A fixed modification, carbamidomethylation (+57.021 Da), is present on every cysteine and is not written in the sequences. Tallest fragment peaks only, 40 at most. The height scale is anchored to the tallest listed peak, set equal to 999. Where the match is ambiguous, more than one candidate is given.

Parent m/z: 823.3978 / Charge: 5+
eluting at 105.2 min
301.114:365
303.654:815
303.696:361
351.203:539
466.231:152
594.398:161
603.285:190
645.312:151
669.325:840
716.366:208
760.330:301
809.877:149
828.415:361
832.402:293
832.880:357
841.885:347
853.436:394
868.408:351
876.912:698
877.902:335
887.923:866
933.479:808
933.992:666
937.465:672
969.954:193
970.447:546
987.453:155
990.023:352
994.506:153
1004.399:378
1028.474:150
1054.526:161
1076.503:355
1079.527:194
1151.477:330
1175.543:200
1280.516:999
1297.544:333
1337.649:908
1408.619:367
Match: RATGMQDEDFEKPIVGVISTWAENTPCNIHLHDFGK
Match confidence: good, 90%
PTMs: only the fixed ones | Chemical formula: C180H274N50O57S2 | Monoisotopic mass: 4111.9520 Da | Bond coverage: 17 of 35 | Protein: Dihydroxy-acid dehydratase (ilvD, Q8DRT7) | Residues: 30-65 | Protein's organism: Streptococcus mutans | Observed mass: 4111.953 Da | Residues whose order the peaks leave open: R1-Q6, E8-D9, P13-I14, V15-G16, I18-T20, A22-T25, P26-I29, F34-K36
Ions assigned:
351.203 y3
466.231 y4
603.285 y5
645.312 b6
669.325 y11²⁺
716.366 y6
760.330 b7
809.877 b14²⁺
832.402 y22³⁺
832.880 y14-NH3²⁺
853.436 y7
868.408 y15-NH3²⁺
876.912 y15²⁺
887.923 b16²⁺
937.465 b17²⁺
969.954 y16²⁺
1004.399 b9
1079.527 b20-NH3²⁺
1151.477 b10
1280.516 b11
1337.649 y11
1408.619 b12

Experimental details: Origin (species): Streptococcus mutans serotype C. Sample conditions: material: cytoplasmic membrane; medium: Terleckyj defined medium; genotype: wild type. Digestion protease: trypsin. Tandem mass spectra were obtained on Q Exactive HF.